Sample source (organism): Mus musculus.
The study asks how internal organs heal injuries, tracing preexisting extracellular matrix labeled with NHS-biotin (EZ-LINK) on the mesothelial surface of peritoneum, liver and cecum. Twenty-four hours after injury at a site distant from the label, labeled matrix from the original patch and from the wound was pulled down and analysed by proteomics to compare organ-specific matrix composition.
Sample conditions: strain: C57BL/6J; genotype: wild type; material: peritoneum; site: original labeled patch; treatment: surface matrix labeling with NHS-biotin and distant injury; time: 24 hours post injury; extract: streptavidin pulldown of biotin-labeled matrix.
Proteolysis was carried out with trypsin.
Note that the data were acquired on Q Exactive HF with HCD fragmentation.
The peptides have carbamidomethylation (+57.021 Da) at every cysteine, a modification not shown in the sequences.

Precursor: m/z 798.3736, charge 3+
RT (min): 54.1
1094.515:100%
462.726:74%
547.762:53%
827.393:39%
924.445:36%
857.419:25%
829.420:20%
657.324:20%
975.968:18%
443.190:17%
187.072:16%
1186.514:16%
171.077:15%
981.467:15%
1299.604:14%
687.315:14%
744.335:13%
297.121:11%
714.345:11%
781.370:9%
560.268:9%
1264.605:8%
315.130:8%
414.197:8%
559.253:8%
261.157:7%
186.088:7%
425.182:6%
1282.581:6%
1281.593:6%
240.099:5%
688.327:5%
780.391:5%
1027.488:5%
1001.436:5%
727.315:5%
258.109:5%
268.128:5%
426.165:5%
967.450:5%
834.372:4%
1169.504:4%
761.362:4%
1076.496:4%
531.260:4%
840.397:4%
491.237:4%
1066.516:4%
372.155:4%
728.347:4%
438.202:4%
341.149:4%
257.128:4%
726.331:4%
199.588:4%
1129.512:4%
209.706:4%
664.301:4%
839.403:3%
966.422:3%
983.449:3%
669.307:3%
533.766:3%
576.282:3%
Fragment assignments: 261.157 (y3) | 560.268 (y6) | 657.324 (y7) | 714.345 (y8) | 827.393 (y9) | 414.197 (y9 2+) | 924.445 (y10) | 462.726 (y10 2+) | 981.467 (y11) | 491.237 (y11 2+) | 1094.515 (y12) | 547.762 (y12 2+) | 975.968 (y21 2+) | 187.072 (b2) | 315.130 (b3) | 372.155 (b4) | 443.190 (b5) | 1001.436 (b11) | 1186.514 (b13) | 1299.604 (b14) | 1076.496 (y12-H2O) | 688.327 (y15-NH3 2+) | 967.450 (y21-NH3 2+) | 297.121 (b3-H2O) | 425.182 (b5-H2O) | 426.165 (b5-NH3) | 1281.593 (b14-H2O) | 1282.581 (b14-NH3) | 171.077 (int(P[+15.9949]G)) | 186.088 (int(QG)) | 240.099 (int(EQ-H2O)) | 257.128 (int(QGA)) | 258.109 (int(EQ)) | 268.128 (int(P[+15.9949]GP)) | 438.202 (int(P[+15.9949]GPP[+15.9949]G)) | 559.253 (int(P[+15.9949]GPSGF))
Sequences that fit:
* GEQGAP[+15.9949]GPSGFQGLP[+15.9949]GPP[+15.9949]GPP[+15.9949]GEGGK (confidence 65%)
* anything else (confidence 35%)
Precursor neutral mass: 2392.099 Da